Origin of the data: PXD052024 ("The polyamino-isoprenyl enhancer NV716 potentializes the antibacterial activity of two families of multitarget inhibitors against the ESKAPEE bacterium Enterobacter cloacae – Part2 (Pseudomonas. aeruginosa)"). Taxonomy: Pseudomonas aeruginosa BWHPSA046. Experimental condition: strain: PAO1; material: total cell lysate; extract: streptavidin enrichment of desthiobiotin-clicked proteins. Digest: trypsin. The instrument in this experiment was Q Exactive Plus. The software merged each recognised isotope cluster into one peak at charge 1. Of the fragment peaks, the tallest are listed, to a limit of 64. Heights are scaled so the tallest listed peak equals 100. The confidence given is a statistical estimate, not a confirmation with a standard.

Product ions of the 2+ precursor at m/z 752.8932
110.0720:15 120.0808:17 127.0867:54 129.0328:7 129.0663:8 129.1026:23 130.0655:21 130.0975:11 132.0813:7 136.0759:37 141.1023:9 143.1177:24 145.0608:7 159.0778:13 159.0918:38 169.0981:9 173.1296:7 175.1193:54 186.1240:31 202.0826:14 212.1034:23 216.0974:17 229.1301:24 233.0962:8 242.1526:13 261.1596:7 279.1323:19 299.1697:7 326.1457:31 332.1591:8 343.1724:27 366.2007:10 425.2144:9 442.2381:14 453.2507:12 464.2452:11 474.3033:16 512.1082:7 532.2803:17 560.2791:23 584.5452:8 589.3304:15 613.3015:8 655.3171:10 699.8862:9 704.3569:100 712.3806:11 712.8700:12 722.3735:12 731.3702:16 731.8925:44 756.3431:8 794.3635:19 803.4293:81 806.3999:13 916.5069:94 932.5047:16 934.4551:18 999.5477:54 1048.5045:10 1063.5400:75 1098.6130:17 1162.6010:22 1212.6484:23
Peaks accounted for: 175.1193 y1, 474.3033 y4, 589.3304 y5, 704.3569 y6, 803.4293 y7, 916.5069 y8, 1063.5400 y9, 532.2803 y9++, 1162.6010 y10, 229.1301 b2, 343.1724 b3, 442.2381 b4, 999.5477 y9-CH4SO, 1098.6130 y10-CH4SO, 212.1034 b2-NH3, 326.1457 b3-NH3, 425.2144 b4-NH3
Candidate: GK(carb)NVM(ox)LVDDSIVR
ID confidence: 85%
Modifications: carbamylation on K2 and oxidation on M5; Monoisotopic mass: 1503.7715 Da; Explained intensity: 48%; Stretches of unproven order: G1-K2, S10-V12